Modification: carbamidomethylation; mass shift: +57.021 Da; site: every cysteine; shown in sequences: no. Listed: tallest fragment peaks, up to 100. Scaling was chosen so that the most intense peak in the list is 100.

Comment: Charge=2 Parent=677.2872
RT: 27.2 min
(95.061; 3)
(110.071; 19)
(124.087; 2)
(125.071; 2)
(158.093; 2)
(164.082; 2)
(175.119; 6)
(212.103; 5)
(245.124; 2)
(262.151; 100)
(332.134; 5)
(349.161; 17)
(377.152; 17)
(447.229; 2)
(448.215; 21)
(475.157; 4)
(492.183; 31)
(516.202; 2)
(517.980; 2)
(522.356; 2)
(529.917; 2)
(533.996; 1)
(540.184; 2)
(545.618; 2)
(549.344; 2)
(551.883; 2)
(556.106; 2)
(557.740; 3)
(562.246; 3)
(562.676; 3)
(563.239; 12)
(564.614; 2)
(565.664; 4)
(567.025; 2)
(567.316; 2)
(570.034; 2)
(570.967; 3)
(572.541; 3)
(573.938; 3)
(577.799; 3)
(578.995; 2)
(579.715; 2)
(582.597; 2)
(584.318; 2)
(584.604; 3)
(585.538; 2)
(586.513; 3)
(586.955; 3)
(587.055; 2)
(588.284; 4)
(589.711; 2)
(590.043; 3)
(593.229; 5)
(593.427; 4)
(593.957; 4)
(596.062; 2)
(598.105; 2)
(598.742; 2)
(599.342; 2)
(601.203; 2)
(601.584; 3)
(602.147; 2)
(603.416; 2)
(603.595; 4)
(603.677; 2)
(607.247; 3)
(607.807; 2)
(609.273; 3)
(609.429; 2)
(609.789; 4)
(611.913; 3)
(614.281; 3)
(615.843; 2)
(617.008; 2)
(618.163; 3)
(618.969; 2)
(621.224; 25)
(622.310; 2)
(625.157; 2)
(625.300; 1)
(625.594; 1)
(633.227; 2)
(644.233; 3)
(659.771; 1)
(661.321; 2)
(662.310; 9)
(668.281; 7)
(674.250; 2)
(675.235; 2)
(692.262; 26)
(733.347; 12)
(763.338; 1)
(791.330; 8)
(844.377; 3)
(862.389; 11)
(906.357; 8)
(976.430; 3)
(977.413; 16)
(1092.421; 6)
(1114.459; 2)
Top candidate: unidentified

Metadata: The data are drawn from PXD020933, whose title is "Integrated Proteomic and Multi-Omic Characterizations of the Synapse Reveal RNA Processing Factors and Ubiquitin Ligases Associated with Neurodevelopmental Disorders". Species listed for the study: Homo sapiens and Mus musculus. Recorded for this sample: material: cortex; genotype: wild type; treatment: control IgG immunoprecipitation; time: adult; extract: immunoprecipitate. Proteins were subjected to digestion with trypsin. Spectra from Q Exactive, fragmentation method HCD.